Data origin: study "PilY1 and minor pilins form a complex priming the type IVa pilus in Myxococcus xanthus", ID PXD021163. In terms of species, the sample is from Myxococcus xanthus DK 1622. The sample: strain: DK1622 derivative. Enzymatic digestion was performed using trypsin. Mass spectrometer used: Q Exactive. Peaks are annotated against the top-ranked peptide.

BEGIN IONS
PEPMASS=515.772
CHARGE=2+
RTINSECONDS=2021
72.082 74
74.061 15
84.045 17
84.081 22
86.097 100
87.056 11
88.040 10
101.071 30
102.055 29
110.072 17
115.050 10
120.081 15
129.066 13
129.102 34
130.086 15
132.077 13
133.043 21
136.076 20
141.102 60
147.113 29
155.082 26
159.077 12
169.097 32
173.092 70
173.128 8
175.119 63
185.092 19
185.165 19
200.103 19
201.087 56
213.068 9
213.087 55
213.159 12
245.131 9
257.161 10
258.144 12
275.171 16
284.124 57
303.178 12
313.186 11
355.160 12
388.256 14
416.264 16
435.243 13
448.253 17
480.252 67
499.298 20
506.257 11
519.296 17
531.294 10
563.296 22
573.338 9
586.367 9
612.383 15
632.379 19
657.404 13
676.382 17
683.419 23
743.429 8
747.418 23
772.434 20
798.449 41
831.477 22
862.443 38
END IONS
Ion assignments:
175.12 y1 +R
303.18 y2 +Q
416.26 y3 +L
563.30 y4 +M[+15.9949]
676.38 y5 +L
747.42 y6 +A
862.44 y7 +D
480.25 y8²⁺ +P
169.10 b2 +AP
284.12 b3 +D
355.16 b4 +A
499.30 y4-CH4SO
612.38 y5-CH4SO
683.42 y6-CH4SO
798.45 y7-CH4SO
448.25 y8-CH4SO²⁺
141.10 a2
84.05 immonium Q-NH3
86.10 immonium L/I
88.04 immonium D
101.07 immonium Q
Peptide matches:
1. APDALM[+15.9949]LQR (99%)
Molecular formula: C43H75N13O14S; Matched intensity: 44%; Cleavages seen: 8 of 8; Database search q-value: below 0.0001; Species: Myxococcus xanthus; Measured neutral mass: 1029.529 Da; Residues whose order the peaks leave open: none